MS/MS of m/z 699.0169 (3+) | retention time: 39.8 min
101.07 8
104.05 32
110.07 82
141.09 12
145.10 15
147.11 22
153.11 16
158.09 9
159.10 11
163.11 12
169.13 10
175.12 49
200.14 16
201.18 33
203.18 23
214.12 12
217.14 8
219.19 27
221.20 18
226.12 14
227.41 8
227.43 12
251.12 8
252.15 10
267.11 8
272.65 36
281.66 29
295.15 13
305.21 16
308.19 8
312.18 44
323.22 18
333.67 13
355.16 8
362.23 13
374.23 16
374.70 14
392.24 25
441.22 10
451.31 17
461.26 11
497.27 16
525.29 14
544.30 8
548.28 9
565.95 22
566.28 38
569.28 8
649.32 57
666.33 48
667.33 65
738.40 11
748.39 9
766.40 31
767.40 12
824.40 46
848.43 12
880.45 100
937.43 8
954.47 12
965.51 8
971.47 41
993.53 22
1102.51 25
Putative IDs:
1. [iTRAQ8plex]-SC[Propionamide]TVNIMFGTPQEHR (90%)
Elemental formula: C82[13C]7H143N26[15N]O27S2 | Theoretical neutral mass: 2094.0293 Da | Mass error: -0.2 ppm | Explained intensity: 61% | Bond coverage: 13 of 14
Fragment annotation:
101.07 8 imm. Q
104.05 32 imm. M
110.07 82 imm. H
141.09 12 ?
145.10 15 ?
147.11 22 ?
153.11 16 ?
158.09 9 y1-NH3
159.10 11 ?
163.11 12 ?
169.13 10 ?
175.12 49 y1
200.14 16 ?
201.18 33 ?
203.18 23 ?
214.12 12 internal VN
217.14 8 ?
219.19 27 ?
221.20 18 ?
226.12 14 internal PQ
227.41 8 ?
227.43 12 ?
251.12 8 ?
252.15 10 ?
267.11 8 internal EH
272.65 36 ?
281.66 29 ?
295.15 13 y2-NH3
305.21 16 tag ion
308.19 8 ?
312.18 44 y2
323.22 18 ?
333.67 13 y5++
355.16 8 internal PQE
362.23 13 ?
374.23 16 ?
374.70 14 ?
392.24 25 b1
441.22 10 y3
451.31 17 ?
461.26 11 ?
497.27 16 ?
525.29 14 ?
544.30 8 ?
548.28 9 b2-H2O
565.95 22 ?
566.28 38 b2
569.28 8 y4
649.32 57 b3-H2O
666.33 48 y5
667.33 65 b3
738.40 11 ?
748.39 9 b4-H2O
766.40 31 b4
767.40 12 ?
824.40 46 y7
848.43 12 ?
880.45 100 b5
937.43 8 ?
954.47 12 ?
965.51 8 ?
971.47 41 y8
993.53 22 b6
1102.51 25 y9

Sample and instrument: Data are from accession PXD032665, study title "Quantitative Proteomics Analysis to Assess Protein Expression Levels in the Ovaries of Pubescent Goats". The sample under study is from Capra hircus. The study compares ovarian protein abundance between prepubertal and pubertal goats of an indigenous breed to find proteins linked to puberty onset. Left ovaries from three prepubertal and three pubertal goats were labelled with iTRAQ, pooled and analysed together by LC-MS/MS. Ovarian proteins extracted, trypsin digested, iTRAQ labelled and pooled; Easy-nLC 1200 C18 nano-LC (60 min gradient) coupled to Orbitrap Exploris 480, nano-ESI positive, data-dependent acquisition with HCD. Sample details: strain: Anhui white goat; material: ovary; itraq mix: prepubertal and pubertal ovaries. Protein cleavage by trypsin.